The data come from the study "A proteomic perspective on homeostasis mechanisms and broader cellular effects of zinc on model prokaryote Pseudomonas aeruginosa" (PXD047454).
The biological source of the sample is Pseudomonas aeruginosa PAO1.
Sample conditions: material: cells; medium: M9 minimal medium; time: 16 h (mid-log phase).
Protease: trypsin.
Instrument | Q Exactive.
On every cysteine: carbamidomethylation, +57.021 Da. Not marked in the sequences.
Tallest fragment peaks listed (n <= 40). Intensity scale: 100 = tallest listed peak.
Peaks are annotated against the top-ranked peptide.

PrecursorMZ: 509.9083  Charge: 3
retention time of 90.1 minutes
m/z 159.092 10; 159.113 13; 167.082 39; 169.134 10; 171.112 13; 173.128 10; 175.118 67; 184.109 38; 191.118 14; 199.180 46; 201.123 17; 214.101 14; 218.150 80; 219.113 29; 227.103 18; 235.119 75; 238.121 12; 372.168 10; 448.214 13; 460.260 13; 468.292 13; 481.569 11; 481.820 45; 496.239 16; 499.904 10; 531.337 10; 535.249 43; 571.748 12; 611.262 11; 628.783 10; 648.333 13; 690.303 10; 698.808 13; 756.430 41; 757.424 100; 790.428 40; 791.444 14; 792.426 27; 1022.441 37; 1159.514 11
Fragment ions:
mz,ion
218.150,y2
1022.441,y8
201.123,y2-NH3
496.239,y4
698.808,y12-H2O²⁺
171.112,b2
571.748,y9-NH3²⁺
611.262,y5
1159.514,y9
628.783,y10²⁺
Rank 1: LGTPHTFYDYDAK
ID confidence: 99%
Lower-ranked matches: none close
Modified residues: none | Share of listed intensity explained: 21% | Bond coverage: 7 of 12